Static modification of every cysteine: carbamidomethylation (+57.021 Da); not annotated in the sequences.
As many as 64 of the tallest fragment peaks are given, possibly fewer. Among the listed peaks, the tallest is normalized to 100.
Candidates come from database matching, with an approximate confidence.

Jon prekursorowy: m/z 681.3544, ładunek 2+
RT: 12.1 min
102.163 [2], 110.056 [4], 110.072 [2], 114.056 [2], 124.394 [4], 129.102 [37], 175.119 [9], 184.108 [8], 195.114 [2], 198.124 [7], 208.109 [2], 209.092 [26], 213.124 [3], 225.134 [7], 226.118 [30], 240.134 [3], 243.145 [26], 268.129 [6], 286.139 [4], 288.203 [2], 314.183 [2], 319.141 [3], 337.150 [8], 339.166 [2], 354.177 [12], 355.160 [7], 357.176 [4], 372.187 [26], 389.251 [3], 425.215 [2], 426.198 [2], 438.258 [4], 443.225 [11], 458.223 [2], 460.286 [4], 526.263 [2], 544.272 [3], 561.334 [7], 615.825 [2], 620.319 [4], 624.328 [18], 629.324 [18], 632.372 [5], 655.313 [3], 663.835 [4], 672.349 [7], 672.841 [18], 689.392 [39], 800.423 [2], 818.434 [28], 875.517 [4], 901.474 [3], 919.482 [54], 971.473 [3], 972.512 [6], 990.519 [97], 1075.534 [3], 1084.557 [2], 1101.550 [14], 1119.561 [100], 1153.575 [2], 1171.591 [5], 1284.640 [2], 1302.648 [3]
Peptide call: NKEATEGATATLR
ID confidence: 99%
Theoretical neutral mass: 1360.6947 Da | Precursor error: -0.3 ppm | Bond coverage: 12 of 12 | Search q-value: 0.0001 | Source protein: Obscurin (OBSCN, Q5VST9) | Protein's organism: Homo sapiens | Neutral mass: 1360.694 Da | Residues whose order the peaks leave open: none
Explained peaks: 175.119 [y1], 288.203 [y2], 389.251 [y3], 460.286 [y4], 561.334 [y5], 632.372 [y6], 689.392 [y7], 818.434 [y8], 919.482 [y9], 990.519 [y10], 1119.561 [y11], 624.328 [y12^2], 243.145 [b2], 372.187 [b3], 443.225 [b4], 544.272 [b5], 800.423 [y8-H2O], 901.474 [y9-H2O], 972.512 [y10-H2O], 1101.550 [y11-H2O], 615.825 [y12-NH3^2], 225.134 [b2-H2O], 226.118 [b2-NH3], 354.177 [b3-H2O], 355.160 [b3-NH3], 425.215 [b4-H2O], 426.198 [b4-NH3], 526.263 [b5-H2O], 672.349 [prec-H2O^2], 672.841 [prec-NH3^2]

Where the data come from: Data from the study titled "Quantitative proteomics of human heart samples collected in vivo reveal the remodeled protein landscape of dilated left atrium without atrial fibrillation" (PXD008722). The sample comes from Homo sapiens. Sample details: material: right atrium biopsy; clinical group: mitral valve regurgitation; fraction: 2. Proteolytic enzyme: trypsin. Fragmentation: HCD; instrument: Q Exactive.